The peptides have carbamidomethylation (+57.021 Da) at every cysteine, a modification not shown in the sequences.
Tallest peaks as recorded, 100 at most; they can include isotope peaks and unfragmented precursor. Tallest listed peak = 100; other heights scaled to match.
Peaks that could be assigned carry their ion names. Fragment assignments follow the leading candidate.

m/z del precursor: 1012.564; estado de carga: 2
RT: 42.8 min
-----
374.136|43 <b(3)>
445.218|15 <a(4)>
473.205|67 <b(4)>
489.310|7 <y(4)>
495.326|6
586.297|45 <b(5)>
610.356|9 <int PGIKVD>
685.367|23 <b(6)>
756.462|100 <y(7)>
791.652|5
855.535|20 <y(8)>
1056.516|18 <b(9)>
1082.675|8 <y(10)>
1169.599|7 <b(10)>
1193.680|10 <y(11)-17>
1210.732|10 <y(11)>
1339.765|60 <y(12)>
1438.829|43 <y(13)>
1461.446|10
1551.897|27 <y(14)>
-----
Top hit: (+27.99)-MVDVLVEQNIVPGIKVDK
Confidence: 0.90
PTMs: formylation on the N-terminus

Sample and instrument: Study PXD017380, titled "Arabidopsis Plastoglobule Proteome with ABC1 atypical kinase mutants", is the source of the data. The sample was taken from Arabidopsis thaliana. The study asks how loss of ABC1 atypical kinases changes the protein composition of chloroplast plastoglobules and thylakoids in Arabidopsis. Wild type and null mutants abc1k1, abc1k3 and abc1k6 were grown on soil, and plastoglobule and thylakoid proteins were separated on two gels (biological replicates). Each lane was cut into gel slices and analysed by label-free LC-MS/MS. Experimental condition: strain: Col-0; time: 2.5 weeks growth; medium: soil, 16 hour photoperiod. Cleavage enzyme: trypsin. Which instrument? Q Exactive.